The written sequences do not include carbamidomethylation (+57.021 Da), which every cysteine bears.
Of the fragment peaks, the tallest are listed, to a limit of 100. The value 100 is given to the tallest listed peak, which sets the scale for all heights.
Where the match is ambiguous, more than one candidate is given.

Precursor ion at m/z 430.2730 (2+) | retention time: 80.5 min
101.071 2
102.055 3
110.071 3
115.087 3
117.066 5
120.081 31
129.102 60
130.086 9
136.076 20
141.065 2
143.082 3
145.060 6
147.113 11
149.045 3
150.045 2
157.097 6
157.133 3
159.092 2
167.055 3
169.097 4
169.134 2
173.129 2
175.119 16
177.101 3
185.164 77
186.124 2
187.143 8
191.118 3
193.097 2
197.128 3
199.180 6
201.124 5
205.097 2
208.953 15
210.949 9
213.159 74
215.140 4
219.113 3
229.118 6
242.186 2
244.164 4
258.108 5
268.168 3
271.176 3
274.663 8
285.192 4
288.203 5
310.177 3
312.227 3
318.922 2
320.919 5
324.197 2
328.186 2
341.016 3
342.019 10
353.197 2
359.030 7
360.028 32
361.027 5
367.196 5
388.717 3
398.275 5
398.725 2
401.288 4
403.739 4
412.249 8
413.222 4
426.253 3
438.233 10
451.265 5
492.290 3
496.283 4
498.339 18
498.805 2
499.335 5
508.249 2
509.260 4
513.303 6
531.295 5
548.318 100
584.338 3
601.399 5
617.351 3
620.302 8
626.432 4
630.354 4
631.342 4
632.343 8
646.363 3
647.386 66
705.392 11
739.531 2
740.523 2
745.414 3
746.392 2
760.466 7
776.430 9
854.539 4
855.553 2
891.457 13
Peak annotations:
m/z 136.076: imm. Y
m/z 169.134: internal-VP-CO
m/z 175.119: y1
m/z 185.164: a2
m/z 197.128: internal-VP
m/z 213.159: b2
m/z 271.176: y2-NH3
m/z 274.663: y4^2+
m/z 288.203: y2
m/z 312.227: b3
m/z 324.197: y5^2+
m/z 451.265: y3
m/z 531.295: y4-NH3
m/z 548.318: y4
m/z 630.354: y5-NH3
m/z 647.386: y5
m/z 760.466: y6
What it could be:
- VIVPYLR, probability 99%
Modifications: none
Mass error: -1.5 ppm
Matched intensity: 45%
Observed mass: 858.531 Da

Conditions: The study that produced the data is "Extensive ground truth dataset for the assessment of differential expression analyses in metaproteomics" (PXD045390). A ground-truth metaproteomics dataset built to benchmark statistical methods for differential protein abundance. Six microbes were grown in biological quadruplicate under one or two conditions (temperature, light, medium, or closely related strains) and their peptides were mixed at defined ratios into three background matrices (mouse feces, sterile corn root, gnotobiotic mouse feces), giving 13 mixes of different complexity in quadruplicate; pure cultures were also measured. Peptides were generated by digestion with trypsin. These are HCD spectra acquired on Orbitrap Exploris 480.